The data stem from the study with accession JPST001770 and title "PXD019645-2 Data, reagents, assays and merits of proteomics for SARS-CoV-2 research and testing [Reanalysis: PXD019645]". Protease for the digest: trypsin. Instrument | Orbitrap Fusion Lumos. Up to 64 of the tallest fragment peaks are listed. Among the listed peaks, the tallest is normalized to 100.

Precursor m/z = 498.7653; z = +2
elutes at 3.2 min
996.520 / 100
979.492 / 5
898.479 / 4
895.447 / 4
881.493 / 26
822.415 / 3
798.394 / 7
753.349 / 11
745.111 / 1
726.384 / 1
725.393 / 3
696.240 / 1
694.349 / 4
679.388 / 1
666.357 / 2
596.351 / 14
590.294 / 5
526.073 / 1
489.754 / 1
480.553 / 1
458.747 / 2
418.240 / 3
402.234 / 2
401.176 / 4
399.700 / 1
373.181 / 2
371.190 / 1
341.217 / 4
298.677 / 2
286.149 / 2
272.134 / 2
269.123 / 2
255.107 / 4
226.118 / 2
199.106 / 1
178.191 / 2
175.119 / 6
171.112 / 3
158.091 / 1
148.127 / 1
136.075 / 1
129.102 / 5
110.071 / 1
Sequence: DREPPVQR
Confidence: almost certain, 99%
Alternative assignments: none
Modifications: none | Formula: C41H69N15O14 | Share of listed intensity explained: 70% | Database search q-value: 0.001 | Residues the ladder does not order: P4-V6
Identified fragments:
996.520 / 100 (precursor)
979.492 / 5 (?)
898.479 / 4 (?)
895.447 / 4 (?)
881.493 / 26 (y7)
822.415 / 3 (b7)
798.394 / 7 (?)
753.349 / 11 (?)
745.111 / 1 (?)
726.384 / 1 (?)
725.393 / 3 (y6)
696.240 / 1 (?)
694.349 / 4 (b6)
679.388 / 1 (?)
666.357 / 2 (a6)
596.351 / 14 (y5)
590.294 / 5 (?)
526.073 / 1 (?)
489.754 / 1 (precursor-H2O++)
480.553 / 1 (?)
458.747 / 2 (?)
418.240 / 3 (?)
402.234 / 2 (?)
401.176 / 4 (b3)
399.700 / 1 (?)
373.181 / 2 (a3)
371.190 / 1 (?)
341.217 / 4 (?)
298.677 / 2 (y5++)
286.149 / 2 (y2-NH3)
272.134 / 2 (b2)
269.123 / 2 (?)
255.107 / 4 (b2-NH3)
226.118 / 2 (?)
199.106 / 1 (?)
178.191 / 2 (?)
175.119 / 6 (y1)
171.112 / 3 (?)
158.091 / 1 (y1-NH3)
148.127 / 1 (?)
136.075 / 1 (?)
129.102 / 5 (?)
110.071 / 1 (?)